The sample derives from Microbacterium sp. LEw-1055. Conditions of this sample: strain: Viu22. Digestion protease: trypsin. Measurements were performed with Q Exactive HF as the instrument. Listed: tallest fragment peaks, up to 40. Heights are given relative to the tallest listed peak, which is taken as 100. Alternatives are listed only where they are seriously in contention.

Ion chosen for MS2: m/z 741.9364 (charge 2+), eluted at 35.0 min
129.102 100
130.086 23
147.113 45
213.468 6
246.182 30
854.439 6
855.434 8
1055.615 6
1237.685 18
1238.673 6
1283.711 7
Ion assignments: {"y1-H2O": 129.102, "y1-NH3": 130.086, "y1": 147.113, "y2": 246.182, "y9": 1055.615, "b11": 1237.685, "y11": 1283.711}
Proposed peptides: {"KALDNVRPTLEVK": "90%"}
Modified residues: none; Molecular formula: C65H115N19O20; Error: +1.1 ppm; Intensity explained: 90%; Cleavages seen: 4 of 12; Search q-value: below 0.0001; Measured neutral mass: 1481.858 Da